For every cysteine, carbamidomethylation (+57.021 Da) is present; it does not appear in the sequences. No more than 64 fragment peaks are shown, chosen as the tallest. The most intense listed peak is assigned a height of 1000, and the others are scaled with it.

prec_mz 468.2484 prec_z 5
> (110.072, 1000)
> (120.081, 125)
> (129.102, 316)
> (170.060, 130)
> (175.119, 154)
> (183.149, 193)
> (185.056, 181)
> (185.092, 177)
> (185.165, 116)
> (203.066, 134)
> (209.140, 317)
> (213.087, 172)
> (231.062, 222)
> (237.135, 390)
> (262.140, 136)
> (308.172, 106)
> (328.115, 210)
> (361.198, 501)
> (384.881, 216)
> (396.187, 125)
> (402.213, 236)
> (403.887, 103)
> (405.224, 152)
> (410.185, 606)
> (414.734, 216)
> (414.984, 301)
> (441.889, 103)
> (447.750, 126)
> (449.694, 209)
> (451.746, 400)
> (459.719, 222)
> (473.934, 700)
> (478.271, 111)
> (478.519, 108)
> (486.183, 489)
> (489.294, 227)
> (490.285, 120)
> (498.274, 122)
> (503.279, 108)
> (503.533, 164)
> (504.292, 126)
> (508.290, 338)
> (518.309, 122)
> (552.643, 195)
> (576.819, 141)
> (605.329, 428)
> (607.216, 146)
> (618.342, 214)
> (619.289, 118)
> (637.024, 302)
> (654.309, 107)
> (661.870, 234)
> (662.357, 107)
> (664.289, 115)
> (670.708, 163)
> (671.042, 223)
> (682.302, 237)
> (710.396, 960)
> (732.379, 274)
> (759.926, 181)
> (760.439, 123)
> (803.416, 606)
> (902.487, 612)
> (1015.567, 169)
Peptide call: PDDTGPVHVPLGHIVANEKWR
Confidence: high
Also possible: none
Monoisotopic mass: 2336.2026 Da | Explained intensity: 77% | Bonds covered: 18 of 20 | Protein's organism: Homo sapiens | Order not shown by the fragments: P1-D2, P6-V7
Peak assignments:
> (110.072, 1000) (imm(H))
> (120.081, 125) (n/a)
> (129.102, 316) (n/a)
> (170.060, 130) (n/a)
> (175.119, 154) (y1)
> (183.149, 193) (n/a)
> (185.056, 181) (n/a)
> (185.092, 177) (a2)
> (185.165, 116) (n/a)
> (203.066, 134) (int. DD-CO)
> (209.140, 317) (int. VH-CO)
> (213.087, 172) (b2)
> (231.062, 222) (int. DD)
> (237.135, 390) (int. VH)
> (262.140, 136) (n/a)
> (308.172, 106) (int. LGH)
> (328.115, 210) (b3)
> (361.198, 501) (y2)
> (384.881, 216) (y9^3)
> (396.187, 125) (n/a)
> (402.213, 236) (y6^2)
> (403.887, 103) (y10^3)
> (405.224, 152) (int. PLGH)
> (410.185, 606) (b8^2)
> (414.734, 216) (n/a)
> (414.984, 301) (n/a)
> (441.889, 103) (n/a)
> (447.750, 126) (n/a)
> (449.694, 209) (n/a)
> (451.746, 400) (y7^2)
> (459.719, 222) (b9^2)
> (473.934, 700) (y12^3)
> (478.271, 111) (n/a)
> (478.519, 108) (n/a)
> (486.183, 489) (b5)
> (489.294, 227) (y3)
> (490.285, 120) (n/a)
> (498.274, 122) (n/a)
> (503.279, 108) (n/a)
> (503.533, 164) (n/a)
> (504.292, 126) (n/a)
> (508.290, 338) (y8^2)
> (518.309, 122) (int. PLGHI)
> (552.643, 195) (y14^3)
> (576.819, 141) (y9^2)
> (605.329, 428) (y10^2)
> (607.216, 146) (n/a)
> (618.342, 214) (y4)
> (619.289, 118) (n/a)
> (637.024, 302) (y17^3)
> (654.309, 107) (a7)
> (661.870, 234) (y11^2)
> (662.357, 107) (n/a)
> (664.289, 115) (b7-H2O)
> (670.708, 163) (y18^3)
> (671.042, 223) (y18^3 13C)
> (682.302, 237) (b7)
> (710.396, 960) (y12^2)
> (732.379, 274) (y5)
> (759.926, 181) (y13^2)
> (760.439, 123) (n/a)
> (803.416, 606) (y6)
> (902.487, 612) (y7)
> (1015.567, 169) (y8)

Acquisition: Sample: Homo sapiens. Precursor fragmentation: HCD.